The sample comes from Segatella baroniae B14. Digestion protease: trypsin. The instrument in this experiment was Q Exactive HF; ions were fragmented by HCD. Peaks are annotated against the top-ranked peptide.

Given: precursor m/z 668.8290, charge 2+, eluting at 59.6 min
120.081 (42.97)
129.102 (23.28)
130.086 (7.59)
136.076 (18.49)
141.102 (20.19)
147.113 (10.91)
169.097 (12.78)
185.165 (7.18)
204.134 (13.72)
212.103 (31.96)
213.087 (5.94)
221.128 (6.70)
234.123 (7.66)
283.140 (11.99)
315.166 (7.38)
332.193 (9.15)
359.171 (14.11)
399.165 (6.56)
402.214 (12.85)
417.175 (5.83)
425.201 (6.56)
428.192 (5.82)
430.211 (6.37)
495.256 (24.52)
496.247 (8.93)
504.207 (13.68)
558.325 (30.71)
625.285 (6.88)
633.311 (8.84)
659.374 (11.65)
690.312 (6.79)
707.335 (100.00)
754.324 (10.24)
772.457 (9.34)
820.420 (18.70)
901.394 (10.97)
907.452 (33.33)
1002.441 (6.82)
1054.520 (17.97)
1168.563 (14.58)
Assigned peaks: 147.113 [y1 +K], 204.134 [y2 +G], 332.193 [y3 +Q], 495.256 [y4 +Y], 707.335 [y6 +PD], 820.420 [y7 +L], 907.452 [y8 +S], 1054.520 [y9 +F], 1168.563 [y10 +N], 633.311 [y11(2+) +P], 169.097 [b2 +AP], 283.140 [b3 +N], 430.211 [b4 +F], 129.102 [y1-18], 130.086 [y1-17], 315.166 [y3-17], 690.312 [y6-17], 141.102 [a2], 402.214 [a4], 212.103 [internal PN], 213.087 [internal PD], 359.171 [internal PNF], 504.207 [internal PDYQ], 120.081 [imm. F], 136.076 [imm. Y]
Match: APNFSLPDYQGK
Assignment confidence: 99%
Intensity explained: 77%; Bonds covered: 10 of 11; Source protein: Putative cytochrome c biogenesis (Thioredoxin) (PBR_1032, D8DSV1); Species: Segatella baroniae; Observed mass: 1335.643 Da; Residues the ladder does not order: P7-D8